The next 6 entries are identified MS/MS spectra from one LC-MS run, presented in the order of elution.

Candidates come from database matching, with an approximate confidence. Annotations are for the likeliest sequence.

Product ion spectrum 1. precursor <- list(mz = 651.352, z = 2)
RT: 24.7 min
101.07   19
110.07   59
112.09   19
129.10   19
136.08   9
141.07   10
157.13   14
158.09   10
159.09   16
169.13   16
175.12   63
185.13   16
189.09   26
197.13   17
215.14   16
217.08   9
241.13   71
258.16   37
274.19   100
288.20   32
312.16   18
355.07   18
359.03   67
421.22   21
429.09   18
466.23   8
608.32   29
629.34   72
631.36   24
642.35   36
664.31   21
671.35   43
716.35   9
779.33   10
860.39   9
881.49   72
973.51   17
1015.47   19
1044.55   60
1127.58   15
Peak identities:
- 175.12: y1 +R
- 671.35: y7
- 881.49: y9 +PL
- 1044.55: y10 +Y
- 258.16: b2 +TR
- 421.22: b3 +Y
- 631.36: b5 +PL
- 973.51: b9
- 1127.58: b11 +PG
- 158.09: y1-17
- 312.16: y3-17
- 241.13: b2-17
- 189.09: internal-TS
- 112.09: immonium R-17
- 136.08: immonium Y
Match: TRYPLPTSGPGR
Certainty: 0.90
Calculated mass: 1300.6888 Da | Share of listed intensity explained: 43%

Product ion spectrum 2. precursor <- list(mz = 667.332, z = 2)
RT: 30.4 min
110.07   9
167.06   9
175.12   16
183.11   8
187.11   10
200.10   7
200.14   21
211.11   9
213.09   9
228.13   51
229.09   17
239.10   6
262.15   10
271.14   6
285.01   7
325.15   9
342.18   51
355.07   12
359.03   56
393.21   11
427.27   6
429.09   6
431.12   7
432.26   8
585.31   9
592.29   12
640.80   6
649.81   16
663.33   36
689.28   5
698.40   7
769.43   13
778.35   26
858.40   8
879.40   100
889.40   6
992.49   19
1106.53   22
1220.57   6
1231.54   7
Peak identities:
- 175.12: y1 +R
- 262.15: y2 +S
- 432.26: y4 +GI
- 592.29: y5 +C(cam)
- 663.33: y6 +A
- 778.35: y7 +D
- 879.40: y8 +T
- 992.49: y9 +I
- 1106.53: y10 +N
- 1220.57: y11 +N
- 228.13: b2 +IN
- 342.18: b3 +N
- 211.11: b2-17
- 325.15: b3-17
- 200.14: a2
- 229.09: internal-NN
Match: INNITDAC(cam)GISR
Certainty: 0.99
Calculated mass: 1332.6456 Da | Share of listed intensity explained: 63%

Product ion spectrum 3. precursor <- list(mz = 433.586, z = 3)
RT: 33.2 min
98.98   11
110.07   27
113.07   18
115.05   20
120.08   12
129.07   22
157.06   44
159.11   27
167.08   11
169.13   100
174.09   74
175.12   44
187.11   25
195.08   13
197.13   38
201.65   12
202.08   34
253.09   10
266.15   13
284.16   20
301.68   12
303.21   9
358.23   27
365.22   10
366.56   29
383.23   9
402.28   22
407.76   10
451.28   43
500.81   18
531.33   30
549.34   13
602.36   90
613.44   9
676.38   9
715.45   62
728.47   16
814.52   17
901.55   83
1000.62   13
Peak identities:
- 175.12: y1 +R
- 303.21: y2 +K
- 402.28: y3 +V
- 201.65: y3^2+
- 531.33: y4 +E
- 602.36: y5 +A
- 301.68: y5^2+
- 715.45: y6 +I
- 358.23: y6^2+
- 814.52: y7 +V
- 407.76: y7^2+
- 901.55: y8 +S
- 451.28: y8^2+
- 1000.62: y9 +V
- 500.81: y9^2+
- 549.34: y10^2+ +P
- 366.56: y10^3+
- 202.08: b2 +NS
- 174.09: a2
- 159.11: internal-VS-28
- 169.13: internal-PV-28
- 187.11: internal-VS
- 197.13: internal-PV
- 266.15: internal-SPV-18
- 284.16: internal-SPV
- 383.23: internal-PVSV
Match: NSPVSVIAEVKR
Certainty: 0.99
Calculated mass: 1297.7354 Da | Share of listed intensity explained: 79%

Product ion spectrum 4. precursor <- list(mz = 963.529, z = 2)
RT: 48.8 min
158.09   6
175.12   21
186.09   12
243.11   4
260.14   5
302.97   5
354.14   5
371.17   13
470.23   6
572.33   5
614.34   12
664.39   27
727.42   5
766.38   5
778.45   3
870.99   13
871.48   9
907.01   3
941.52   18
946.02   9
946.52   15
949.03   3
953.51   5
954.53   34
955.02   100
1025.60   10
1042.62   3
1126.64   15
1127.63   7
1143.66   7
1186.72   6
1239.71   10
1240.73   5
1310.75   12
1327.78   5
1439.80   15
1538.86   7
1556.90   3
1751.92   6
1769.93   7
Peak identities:
- 175.12: y1 +R
- 1042.62: y9
- 1143.66: y10 +T
- 572.33: y10^2+
- 1327.78: y12 +AL
- 664.39: y12^2+
- 778.45: y14^2+ +VE
- 870.99: y16^2+ +GQ
- 186.09: b2 +NA
- 243.11: b3 +G
- 371.17: b4 +Q
- 470.23: b5 +V
- 1751.92: b17
- 614.34: y5-17
- 727.42: y6-17
- 1025.60: y9-17
- 1126.64: y10-17
- 1239.71: y11-17
- 1310.75: y12-17
- 1439.80: y13-17
- 1538.86: y14-17
- 354.14: b4-17
- 766.38: b8-17
- 158.09: a2
- 954.53: prec-18^2+
- 955.02: prec-17^2+
Match: NAGQVEALTANLISVNRR
Certainty: 0.90
Calculated mass: 1925.0443 Da | Share of listed intensity explained: 78%

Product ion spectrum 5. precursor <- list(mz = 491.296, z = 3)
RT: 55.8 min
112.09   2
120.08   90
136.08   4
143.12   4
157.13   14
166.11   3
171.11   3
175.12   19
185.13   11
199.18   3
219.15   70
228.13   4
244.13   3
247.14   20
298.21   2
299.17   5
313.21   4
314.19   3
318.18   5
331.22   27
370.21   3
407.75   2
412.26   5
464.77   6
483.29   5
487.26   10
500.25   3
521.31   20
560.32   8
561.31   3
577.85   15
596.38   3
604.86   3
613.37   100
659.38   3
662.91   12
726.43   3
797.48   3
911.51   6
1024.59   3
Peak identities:
- 175.12: y1 +R
- 331.22: y2 +R
- 166.11: y2^2+
- 407.75: y7^2+
- 464.77: y8^2+ +N
- 521.31: y9^2+ +I
- 577.85: y10^2+ +I
- 613.37: y11^2+ +A
- 662.91: y12^2+ +V
- 247.14: b2 +FV
- 318.18: b3 +A
- 313.21: y2-18
- 314.19: y2-17
- 500.25: y4-17
- 726.43: y6-17
- 911.51: y8-17
- 1024.59: y9-17
- 604.86: y11-17^2+
- 219.15: a2
- 143.12: internal-VA-28
- 157.13: internal-AI-28
- 171.11: internal-VA
- 185.13: internal-AI
- 228.13: internal-IN
- 298.21: internal-AII
- 299.17: internal-INA
- 412.26: internal-AIIN
- 112.09: immonium R-17
- 120.08: immonium F
Match: FVAIINALLADRR
Certainty: 0.99
Calculated mass: 1470.8671 Da | Share of listed intensity explained: 91%

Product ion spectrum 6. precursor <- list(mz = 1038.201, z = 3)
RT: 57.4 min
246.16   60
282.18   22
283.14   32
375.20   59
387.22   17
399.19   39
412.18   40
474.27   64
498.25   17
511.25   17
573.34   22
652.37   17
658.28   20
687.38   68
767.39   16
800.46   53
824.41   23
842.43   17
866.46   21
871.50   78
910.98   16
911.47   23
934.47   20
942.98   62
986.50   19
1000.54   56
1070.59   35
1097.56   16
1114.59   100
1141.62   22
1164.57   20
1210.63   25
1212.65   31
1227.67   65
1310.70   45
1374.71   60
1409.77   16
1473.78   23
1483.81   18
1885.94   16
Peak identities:
- 246.16: y2 +AR
- 375.20: y3 +E
- 474.27: y4 +V
- 573.34: y5 +V
- 687.38: y6 +N
- 800.46: y7 +L
- 871.50: y8 +A
- 1000.54: y9 +E
- 1114.59: y10 +N
- 1227.67: y11 +L
- 1374.71: y12 +M(ox)
- 1473.78: y13 +V
- 942.98: y17^2+
- 986.50: y18^2+ +S
- 387.22: b4
- 1141.62: b12
- 1097.56: y10-17
- 1310.70: y12-64
- 910.98: y17-64^2+
- 934.47: y17-17^2+
- 282.18: b3-18
- 652.37: b7-18
- 767.39: b8-18
- 866.46: b9-18
- 1210.63: b13-18
- 283.14: internal-PGQ
- 399.19: internal-PSVD
- 412.18: internal-PGQE
- 498.25: internal-PSVDV
- 511.25: internal-PGQEV
Match: VTVSPSVDVGSLSPGQEVM(ox)LNEALNVVEAR
Certainty: 0.99
Calculated mass: 3111.5758 Da | Share of listed intensity explained: 84%

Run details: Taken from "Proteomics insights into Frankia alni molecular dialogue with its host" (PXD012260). Sample origin: Frankia alni ACN14a. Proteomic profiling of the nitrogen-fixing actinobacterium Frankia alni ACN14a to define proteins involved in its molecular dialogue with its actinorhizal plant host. The sample: strain: ACN14a. Protease for the digest: trypsin. Acquisition was done on Q Exactive.